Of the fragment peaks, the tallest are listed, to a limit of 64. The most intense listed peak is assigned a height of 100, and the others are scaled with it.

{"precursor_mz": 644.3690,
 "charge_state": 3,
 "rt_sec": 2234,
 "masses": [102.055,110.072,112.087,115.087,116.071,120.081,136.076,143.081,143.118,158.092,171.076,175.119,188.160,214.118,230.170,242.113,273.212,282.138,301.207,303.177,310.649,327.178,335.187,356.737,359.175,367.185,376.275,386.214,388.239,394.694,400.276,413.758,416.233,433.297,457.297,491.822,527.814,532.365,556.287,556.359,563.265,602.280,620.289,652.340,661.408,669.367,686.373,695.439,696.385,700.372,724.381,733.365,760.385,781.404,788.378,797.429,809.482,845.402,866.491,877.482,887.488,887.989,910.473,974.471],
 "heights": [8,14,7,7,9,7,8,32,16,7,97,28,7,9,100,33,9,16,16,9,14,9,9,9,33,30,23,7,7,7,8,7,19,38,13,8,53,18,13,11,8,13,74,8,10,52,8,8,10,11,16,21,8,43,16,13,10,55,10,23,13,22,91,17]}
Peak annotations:
  102.055 immonium E
  112.087 immonium R-NH3
  230.170 cleaved tag
  273.212 a1
  301.207 b1
  356.737 b5(2+)
  376.275 y1
  400.276 b2
  413.758 b6(2+)
  433.297 y2
  457.297 b3
  527.814 b8(2+)
  532.365 y3
  661.408 y4
  695.439 b5-NH3
  700.372 b11(2+)
  809.482 b6-NH3
  877.482 y6
First choice: (tmt)-AVGVRNIDSEEVGK(tmt), 0.99
Mods: a TMT 6/10/11-plex tag on the N-terminus and a TMT 6/10/11-plex tag on K14
Calculated mass: 1930.0889 Da
Error: -1.9 ppm
Cleavages seen: 10 of 13
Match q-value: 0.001
Source protein: Collagen alpha-3(VI) chain (COL6A3, P12111)
Taxon: Homo sapiens
Precursor neutral mass: 1930.085 Da

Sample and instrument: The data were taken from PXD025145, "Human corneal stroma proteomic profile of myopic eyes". The sample is from Homo sapiens. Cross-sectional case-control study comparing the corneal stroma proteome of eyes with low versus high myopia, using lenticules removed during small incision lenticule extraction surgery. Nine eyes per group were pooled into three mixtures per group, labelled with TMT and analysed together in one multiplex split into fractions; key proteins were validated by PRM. Experimental condition: run type: fraction series; material: corneal stroma tissue (surgical lenticule); clinical group: myopia; tmt channels: low myopia (3 pools) and high myopia (3 pools); fraction: fraction 5. Proteolysis was carried out with trypsin. Acquisition details: instrument Q Exactive, fragmentation HCD.